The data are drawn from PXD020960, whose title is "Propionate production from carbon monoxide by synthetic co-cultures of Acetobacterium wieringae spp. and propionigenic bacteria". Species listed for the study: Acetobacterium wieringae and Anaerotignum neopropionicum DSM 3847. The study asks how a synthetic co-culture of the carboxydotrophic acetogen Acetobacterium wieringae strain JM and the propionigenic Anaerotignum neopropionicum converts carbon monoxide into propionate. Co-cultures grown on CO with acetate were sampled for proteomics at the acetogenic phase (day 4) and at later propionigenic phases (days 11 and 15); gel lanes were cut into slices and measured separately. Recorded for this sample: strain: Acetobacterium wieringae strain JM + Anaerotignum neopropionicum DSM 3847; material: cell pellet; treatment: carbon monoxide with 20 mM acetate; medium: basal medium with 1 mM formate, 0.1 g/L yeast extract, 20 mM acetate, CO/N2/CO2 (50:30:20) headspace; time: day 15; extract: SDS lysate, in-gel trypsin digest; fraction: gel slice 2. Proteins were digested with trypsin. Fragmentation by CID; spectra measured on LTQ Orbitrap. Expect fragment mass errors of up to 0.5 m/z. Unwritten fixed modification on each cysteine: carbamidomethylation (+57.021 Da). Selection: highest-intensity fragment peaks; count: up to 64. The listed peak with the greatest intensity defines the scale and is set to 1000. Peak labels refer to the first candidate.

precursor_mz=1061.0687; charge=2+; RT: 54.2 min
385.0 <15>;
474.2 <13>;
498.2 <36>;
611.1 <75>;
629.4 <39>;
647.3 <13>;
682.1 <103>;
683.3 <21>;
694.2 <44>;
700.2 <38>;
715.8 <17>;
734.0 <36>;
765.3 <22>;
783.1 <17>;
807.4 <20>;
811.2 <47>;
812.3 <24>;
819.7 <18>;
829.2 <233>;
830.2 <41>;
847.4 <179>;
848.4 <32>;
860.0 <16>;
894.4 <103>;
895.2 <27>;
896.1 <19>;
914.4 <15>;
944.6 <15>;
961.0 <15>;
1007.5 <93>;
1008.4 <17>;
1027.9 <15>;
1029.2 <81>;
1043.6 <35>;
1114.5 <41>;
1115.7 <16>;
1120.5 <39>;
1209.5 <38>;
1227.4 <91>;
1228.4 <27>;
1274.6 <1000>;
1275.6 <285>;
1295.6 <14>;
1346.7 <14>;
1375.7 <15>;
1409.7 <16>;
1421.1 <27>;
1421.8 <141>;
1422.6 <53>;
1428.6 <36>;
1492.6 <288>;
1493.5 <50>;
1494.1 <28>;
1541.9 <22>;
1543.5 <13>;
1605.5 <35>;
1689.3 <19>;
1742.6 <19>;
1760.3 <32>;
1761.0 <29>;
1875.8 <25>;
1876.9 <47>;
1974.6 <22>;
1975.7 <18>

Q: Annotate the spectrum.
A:
694.2	y6
807.4	y7
894.4	y8
1007.5	y9
1120.5	y10
1274.6	y12
1421.8	y13
1492.6	y14
700.2	b7
847.4	b8
1114.5	b11
1227.4	b12
1761.0	b17
1875.8	b18
498.2	b5-H2O
611.1	b6-H2O
682.1	b7-H2O
829.2	b8-H2O
1209.5	b12-H2O
1409.7	b14-H2O
683.3	b7-H2O M+1
830.2	b8-H2O M+1
848.4	b8 M+1
1008.4	y9 M+1
1228.4	b12 M+1
1275.6	y12 M+1
1422.6	y13 M+1
1493.5	y14 M+1

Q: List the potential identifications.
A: SISDLIAM[+15.9949]PGLISLDFADVK (99%)

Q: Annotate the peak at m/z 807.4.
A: The m/z 807.4 peak is y7, meaning the last 7 residues (LDFADVK), charge 1+.

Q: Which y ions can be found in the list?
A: y6, y7, y8, y9, y10, y12, y13 and y14.

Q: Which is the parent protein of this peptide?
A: Cell division protein FtsZ (ftsZ, A0A1F2PHG6, Acetobacterium wieringae), residues 196 to 215.

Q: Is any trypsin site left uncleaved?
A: Zero.